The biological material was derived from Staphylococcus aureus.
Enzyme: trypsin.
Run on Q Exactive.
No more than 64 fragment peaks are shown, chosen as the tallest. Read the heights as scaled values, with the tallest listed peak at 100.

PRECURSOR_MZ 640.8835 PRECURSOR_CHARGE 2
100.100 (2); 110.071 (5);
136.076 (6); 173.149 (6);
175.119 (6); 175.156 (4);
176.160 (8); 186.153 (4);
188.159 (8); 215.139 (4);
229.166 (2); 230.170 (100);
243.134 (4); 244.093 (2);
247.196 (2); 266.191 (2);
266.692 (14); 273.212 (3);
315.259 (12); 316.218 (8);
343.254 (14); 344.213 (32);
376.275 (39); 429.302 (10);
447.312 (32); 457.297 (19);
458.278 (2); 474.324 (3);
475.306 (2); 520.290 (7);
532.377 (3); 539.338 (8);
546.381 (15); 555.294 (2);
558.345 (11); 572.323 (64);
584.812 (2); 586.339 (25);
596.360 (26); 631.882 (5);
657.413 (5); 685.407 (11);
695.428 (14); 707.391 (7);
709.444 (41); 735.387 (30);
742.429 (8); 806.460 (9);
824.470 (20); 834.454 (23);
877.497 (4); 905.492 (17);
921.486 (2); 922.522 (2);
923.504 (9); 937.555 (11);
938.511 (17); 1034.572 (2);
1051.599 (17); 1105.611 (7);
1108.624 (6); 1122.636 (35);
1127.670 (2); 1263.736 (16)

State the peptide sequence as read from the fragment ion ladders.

The neutral mass of the precursor (m/z 640.8835, 2+) is 1279.752 Da.

y ladder as read from the C-terminus, with water plus a proton (19.018) as the base:
y1 376.275: +357.257 = K(+229.16)
y2 447.312: +71.037 = A
y3 546.381: +99.069 = V
y4 709.444: +163.063 = Y
y5 824.470: +115.026 = D
y6 937.555: +113.085 = L/I
Interval from the last y ion to the full peptide (MH+): 343.20 = N with the terminal +229.16

With a proton (1.007) as the starting point, the b ladder from the N-terminus reads:
b1 344.213: +343.206 = N with the terminal +229.16
b2 457.297: +113.084 = L/I
b3 572.323: +115.026 = D
b4 735.387: +163.064 = Y
b5 834.454: +99.067 = V
b6 905.492: +71.038 = A
Interval from the last b ion to the full peptide (MH+ less H2O): 357.26 = K(+229.16)

matched_peptide = [+229.1629]-NLDYVAK[+229.1629]; calculated_mass = 1279.754 Da. These steps cannot tell L from I.

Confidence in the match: very strong, 99%
Ion assignments: 376.275 y1, 447.312 y2, 546.381 y3, 709.444 y4, 824.470 y5, 937.555 y6, 344.213 b1, 457.297 b2, 572.323 b3, 735.387 b4, 834.454 b5, 905.492 b6, 806.460 y5-H2O, 555.294 b3-NH3, 316.218 a1, 429.302 a2, 707.391 a4, 877.497 a6, 631.882 p-H2O^2, 136.076 imm(Y), 230.170 cleaved tag